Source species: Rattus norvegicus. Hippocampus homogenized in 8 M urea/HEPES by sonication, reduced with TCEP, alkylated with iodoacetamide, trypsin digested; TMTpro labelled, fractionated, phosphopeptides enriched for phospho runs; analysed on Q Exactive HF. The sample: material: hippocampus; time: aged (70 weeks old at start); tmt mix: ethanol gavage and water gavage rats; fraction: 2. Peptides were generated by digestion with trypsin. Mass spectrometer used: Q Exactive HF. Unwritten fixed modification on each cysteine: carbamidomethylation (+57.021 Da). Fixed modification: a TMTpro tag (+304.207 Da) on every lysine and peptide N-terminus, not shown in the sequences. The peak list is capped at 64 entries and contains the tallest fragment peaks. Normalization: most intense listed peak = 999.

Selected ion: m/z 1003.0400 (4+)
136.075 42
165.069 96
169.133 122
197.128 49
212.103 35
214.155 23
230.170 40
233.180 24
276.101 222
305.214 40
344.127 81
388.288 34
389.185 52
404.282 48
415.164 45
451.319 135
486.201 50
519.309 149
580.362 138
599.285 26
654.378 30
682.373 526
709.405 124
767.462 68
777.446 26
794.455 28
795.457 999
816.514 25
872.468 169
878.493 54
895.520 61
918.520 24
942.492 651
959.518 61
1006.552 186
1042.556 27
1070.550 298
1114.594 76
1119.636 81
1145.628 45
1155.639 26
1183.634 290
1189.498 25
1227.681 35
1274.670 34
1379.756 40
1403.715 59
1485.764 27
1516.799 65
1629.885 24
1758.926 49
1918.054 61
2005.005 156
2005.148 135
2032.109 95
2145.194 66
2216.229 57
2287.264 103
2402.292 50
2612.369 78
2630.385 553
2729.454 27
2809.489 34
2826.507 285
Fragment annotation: 795.457 -> b4 | 942.492 -> b5 | 2630.385 -> y17 | 682.373 -> b3 | 1070.550 -> b6 | 1183.634 -> b7 | 2826.507 -> y19 | 276.101 -> int. M[Oxidation]Q | 1006.552 -> b6-CH4SO | 872.468 -> y4 | 519.309 -> b2 | 580.362 -> y2 | 451.319 -> y1 | 709.405 -> y3 | 169.133 -> int. PV-CO | 2287.264 -> y14 | 2032.109 -> y11 | 1119.636 -> b7-CH4SO | 344.127 -> int. PMD | 2612.369 -> y17-H2O | 1114.594 -> y6 | 767.462 -> a4 | 2145.194 -> y12 | 1918.054 -> y10 | 2216.229 -> y13 | 878.493 -> b5-CH4SO | 389.185 -> int. IM[Oxidation]Q | 2402.292 -> y15 | 486.201 -> int. PMDAA | 197.128 -> int. PV | 404.282 -> b1 | 415.164 -> int. PMDA | 136.075 -> immonium Y | 305.214 -> whole tag | 1379.756 -> b9 | 1227.681 -> y7 | 2809.489 -> y19-NH3 | 654.378 -> a3 | 1042.556 -> a6 | 1485.764 -> y9 | 2729.454 -> y18 | 1155.639 -> a7 | 599.285 -> int. PMDAAL | 777.446 -> b4-H2O
Assignment: VDYIM[Oxidation]QLPVPMDAALNKEELLEYEEK 99%
Molecular formula: C162[13C]21H293N33[15N]6O55S2 | Calculated monoisotopic mass: 4008.1297 Da | Mass error: +0.3 ppm | Bond coverage: 22 of 25 | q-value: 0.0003 | Organism: Rattus norvegicus | Precursor neutral mass: 4008.131 Da | Residues the ladder does not order: P10-M11, L21-E22